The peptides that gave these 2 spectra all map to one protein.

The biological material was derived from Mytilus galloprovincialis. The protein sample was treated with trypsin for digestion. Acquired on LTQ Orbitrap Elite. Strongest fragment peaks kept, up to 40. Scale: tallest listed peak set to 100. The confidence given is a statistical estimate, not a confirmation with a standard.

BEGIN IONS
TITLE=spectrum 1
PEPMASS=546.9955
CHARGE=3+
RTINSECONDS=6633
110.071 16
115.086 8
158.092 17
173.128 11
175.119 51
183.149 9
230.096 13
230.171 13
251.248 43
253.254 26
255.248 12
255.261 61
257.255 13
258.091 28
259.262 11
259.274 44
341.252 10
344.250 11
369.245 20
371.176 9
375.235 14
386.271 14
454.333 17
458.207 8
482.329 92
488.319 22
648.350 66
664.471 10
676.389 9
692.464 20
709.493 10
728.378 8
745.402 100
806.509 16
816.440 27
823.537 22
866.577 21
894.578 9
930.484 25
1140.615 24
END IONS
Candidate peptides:
- [+229.1629]-RLPLNAPC[+57.0215]LSLR | 99%
Ions assigned: y1-NH3 = 158.092; y1 = 175.119; internal-PC[+57.0215]-CO = 230.096; whole tag = 230.171; internal-PC[+57.0215] = 258.091; internal-PC[+57.0215]L = 371.176; y3 = 375.235; b1 = 386.271; internal-PC[+57.0215]LS = 458.207; b2-NH3 = 482.329; y4 = 488.319; y5 = 648.350; b10 2+ = 676.389; b4-NH3 = 692.464; b4 = 709.493; y6-NH3 = 728.378; y6 = 745.402; b5-NH3 = 806.509; y7 = 816.440; b5 = 823.537; a6 = 866.577; b6 = 894.578; y8 = 930.484; y10 = 1140.615

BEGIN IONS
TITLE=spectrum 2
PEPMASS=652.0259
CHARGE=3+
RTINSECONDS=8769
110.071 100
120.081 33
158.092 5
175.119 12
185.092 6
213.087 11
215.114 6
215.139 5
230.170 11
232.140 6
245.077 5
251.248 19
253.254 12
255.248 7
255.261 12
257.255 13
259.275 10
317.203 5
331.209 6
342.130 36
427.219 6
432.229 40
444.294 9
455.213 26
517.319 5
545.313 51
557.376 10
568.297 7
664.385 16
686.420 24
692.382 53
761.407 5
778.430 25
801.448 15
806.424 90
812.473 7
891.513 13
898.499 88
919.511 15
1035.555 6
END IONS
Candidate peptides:
- [+229.1629]-SDLFNIHPDEIIVGR | 99%
Ions assigned: imm H = 110.071; imm F = 120.081; y1-NH3 = 158.092; y1 = 175.119; internal-PD-CO = 185.092; internal-PD = 213.087; y2-NH3 = 215.114; whole tag = 230.170; y2 = 232.140; internal-DE = 245.077; b1 = 317.203; y3 = 331.209; internal-PDE = 342.130; b2 = 432.229; y4 = 444.294; internal-PDEI = 455.213; a3 = 517.319; b3 = 545.313; y5 = 557.376; internal-PDEII = 568.297; a4 = 664.385; y6 = 686.420; b4 = 692.382; a5 = 778.430; y7 = 801.448; b5 = 806.424; a6 = 891.513; y8 = 898.499; b6 = 919.511; y9 = 1035.555

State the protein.
PFL domain-containing protein (MGAL_10B084225, A0A8B6H7L8).

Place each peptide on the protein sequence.
SDLFNIHPDEIIVGR (56-70), RLPLNAPCLSLR (324-335).

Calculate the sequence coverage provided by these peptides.
Of the 827 residues in the protein, the peptides cover 27, or 3%.